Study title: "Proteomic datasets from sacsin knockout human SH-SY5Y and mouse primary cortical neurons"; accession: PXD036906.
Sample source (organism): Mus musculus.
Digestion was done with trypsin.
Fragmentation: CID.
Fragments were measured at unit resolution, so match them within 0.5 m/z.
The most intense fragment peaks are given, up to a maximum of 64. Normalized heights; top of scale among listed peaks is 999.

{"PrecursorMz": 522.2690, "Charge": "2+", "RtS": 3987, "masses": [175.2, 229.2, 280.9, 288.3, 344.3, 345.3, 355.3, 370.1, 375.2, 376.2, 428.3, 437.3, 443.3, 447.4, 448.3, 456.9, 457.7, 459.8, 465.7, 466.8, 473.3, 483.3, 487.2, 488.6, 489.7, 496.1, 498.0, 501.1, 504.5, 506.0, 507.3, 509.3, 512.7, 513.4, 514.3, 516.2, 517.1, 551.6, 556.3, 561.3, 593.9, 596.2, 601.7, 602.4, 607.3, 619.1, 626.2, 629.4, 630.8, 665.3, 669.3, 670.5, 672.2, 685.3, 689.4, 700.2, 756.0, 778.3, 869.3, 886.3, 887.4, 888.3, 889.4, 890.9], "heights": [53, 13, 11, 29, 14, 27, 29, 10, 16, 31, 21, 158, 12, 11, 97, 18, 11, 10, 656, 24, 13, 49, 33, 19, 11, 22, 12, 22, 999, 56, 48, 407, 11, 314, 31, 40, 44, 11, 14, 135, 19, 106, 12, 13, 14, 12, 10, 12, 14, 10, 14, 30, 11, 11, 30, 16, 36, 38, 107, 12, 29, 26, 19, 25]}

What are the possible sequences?
[Acetyl]-AGPSQLC[Carbamidomethyl]IR
Reliability: firm, 99%

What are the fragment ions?
175.2 → y1
288.3 → y2
345.3 → y5++
355.3 → b4
437.3 → y7++
448.3 → y3
465.7 → y8++
483.3 → b5
513.4 → parent-H2O++
561.3 → y4
596.2 → b6
689.4 → y5
869.3 → b8

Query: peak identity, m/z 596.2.
The peak at m/z 596.2 is assigned to b6, which represents the first 6 residues (AGPSQL), charge 1+.

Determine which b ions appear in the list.
b4, b5, b6 and b8.

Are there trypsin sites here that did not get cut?
None present.

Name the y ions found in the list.
y1, y2, y3, y4, y5, y7 and y8.